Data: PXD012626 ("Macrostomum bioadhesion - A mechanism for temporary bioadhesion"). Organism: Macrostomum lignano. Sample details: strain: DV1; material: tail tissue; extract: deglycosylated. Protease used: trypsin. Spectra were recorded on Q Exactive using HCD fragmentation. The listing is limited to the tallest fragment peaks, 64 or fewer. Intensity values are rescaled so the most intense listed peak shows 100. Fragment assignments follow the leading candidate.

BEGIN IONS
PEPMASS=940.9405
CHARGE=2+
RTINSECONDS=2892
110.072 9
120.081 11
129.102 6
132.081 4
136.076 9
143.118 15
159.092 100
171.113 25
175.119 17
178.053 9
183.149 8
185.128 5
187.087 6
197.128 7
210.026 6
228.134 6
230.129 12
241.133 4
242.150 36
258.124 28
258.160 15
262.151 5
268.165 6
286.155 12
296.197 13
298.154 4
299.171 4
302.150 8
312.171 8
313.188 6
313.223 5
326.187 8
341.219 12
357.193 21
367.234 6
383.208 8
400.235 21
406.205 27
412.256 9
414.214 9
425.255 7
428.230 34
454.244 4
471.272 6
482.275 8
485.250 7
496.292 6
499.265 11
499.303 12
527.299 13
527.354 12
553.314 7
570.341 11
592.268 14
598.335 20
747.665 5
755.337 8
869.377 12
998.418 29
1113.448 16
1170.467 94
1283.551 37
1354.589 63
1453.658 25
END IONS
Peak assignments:
ion	m/z
y1 +R	175.12
y2 +S	262.15
y4 +GS	406.21
y6 +GE	592.27
y7 +Y	755.34
y8 +N	869.38
y9 +E	998.42
y10 +D	1113.45
y11 +G	1170.47
y12 +I	1283.55
y13 +A	1354.59
y14 +V	1453.66
b2 +GL	171.11
b3 +A	242.15
b4 +W	428.23
b5 +V	527.30
b6 +A	598.34
a2	143.12
a4	400.24
a5	499.30
a6	570.34
internal LA	185.13
internal AW-CO	230.13
internal AW	258.12
internal WV-CO	258.16
internal WV	286.16
internal VAIG	341.22
internal AWV	357.19
immonium Y	136.08
immonium W	159.09
Proposed sequence: GLAWVAIGDENYGEGSSR
Estimated probability: 99%
Modifications: none; Chemical formula: C81H121N23O29; Precursor mass error: -1.9 ppm; Explained intensity: 75%; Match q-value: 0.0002; Measured neutral mass: 1879.866 Da; Stretches of unproven order: G1-L2, G13-E14, G15-S16